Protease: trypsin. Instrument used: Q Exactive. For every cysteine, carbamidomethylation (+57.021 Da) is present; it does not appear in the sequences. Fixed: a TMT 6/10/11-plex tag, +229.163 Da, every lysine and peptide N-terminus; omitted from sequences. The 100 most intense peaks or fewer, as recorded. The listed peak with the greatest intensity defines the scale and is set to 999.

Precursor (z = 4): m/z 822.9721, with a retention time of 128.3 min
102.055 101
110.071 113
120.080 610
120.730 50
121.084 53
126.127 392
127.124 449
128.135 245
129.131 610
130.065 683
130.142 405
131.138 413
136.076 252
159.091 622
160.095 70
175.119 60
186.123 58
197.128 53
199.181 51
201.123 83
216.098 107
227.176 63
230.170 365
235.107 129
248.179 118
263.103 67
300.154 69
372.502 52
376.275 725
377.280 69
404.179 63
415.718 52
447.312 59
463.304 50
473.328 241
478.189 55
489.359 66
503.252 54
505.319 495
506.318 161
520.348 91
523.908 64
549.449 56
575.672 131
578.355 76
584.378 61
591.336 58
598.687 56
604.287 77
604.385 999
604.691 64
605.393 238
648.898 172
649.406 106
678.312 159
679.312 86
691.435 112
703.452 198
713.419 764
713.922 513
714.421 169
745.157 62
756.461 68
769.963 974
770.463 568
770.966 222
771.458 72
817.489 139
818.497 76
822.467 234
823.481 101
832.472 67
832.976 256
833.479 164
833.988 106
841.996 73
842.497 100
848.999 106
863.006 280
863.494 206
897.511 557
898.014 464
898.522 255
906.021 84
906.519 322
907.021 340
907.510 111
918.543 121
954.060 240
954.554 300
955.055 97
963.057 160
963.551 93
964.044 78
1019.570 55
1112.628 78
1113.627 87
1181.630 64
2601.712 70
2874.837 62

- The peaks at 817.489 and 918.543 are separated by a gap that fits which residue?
  A difference of 101.054 is observed; it matches threonine (T), residue mass 101.048.

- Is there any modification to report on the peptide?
  No modifications to list.

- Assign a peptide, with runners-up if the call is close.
  1) LKPELAGEELWSLLADFTNVVEK (99%)

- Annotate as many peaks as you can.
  [(102.06, "Imm-E"), (120.08, "Imm-F"), (121.08, "Imm-F iso1"), (126.13, "reporter"), (127.12, "reporter"), (128.14, "reporter"), (129.13, "reporter"), (130.14, "reporter"), (131.14, "reporter"), (159.09, "Imm-W"), (160.10, "Imm-W iso1"), (199.18, "int LL-CO"), (201.12, "int SL"), (216.10, "int TN"), (227.18, "int LL"), (230.17, "whole tag"), (235.11, "int DF-CO"), (263.10, "int DF"), (300.15, "int LAD"), (376.28, "y1"), (377.28, "y1 iso1"), (478.19, "int DFTN"), (505.32, "y2"), (506.32, "y2 iso1"), (520.35, "b5 2+"), (584.38, "b7 2+"), (604.39, "y3"), (605.39, "y3 iso1"), (648.90, "b8 2+"), (649.41, "b8 2+ iso1"), (703.45, "y4"), (713.42, "b9 2+"), (713.92, "b9 2+ iso1"), (714.42, "b9 2+ iso2"), (769.96, "b10 2+"), (770.46, "b10 2+ iso1"), (770.97, "b10 2+ iso2"), (817.49, "y5"), (818.50, "y5 iso1"), (863.01, "b11 2+"), (897.51, "b12-H2O 2+"), (898.01, "b12-H2O 2+ iso1"), (898.52, "b12-H2O 2+ iso2"), (906.52, "b12 2+"), (907.02, "b12 2+ iso1"), (918.54, "y6"), (954.06, "b13-H2O 2+"), (954.55, "b13-H2O 2+ iso1"), (955.06, "b13-H2O 2+ iso2"), (963.06, "b13 2+"), (963.55, "b13 2+ iso1"), (964.04, "b13 2+ iso2"), (1112.63, "b16 2+")]

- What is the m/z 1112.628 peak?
  The signal at m/z 1112.628 is annotated b16 2+: the first 16 residues (LKPELAGEELWSLLAD), charge 2+.

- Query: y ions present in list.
  y1, y2, y3, y4, y5 and y6.

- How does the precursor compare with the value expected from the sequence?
  Calculated m/z 822.9729 implies an error of -1.0 ppm.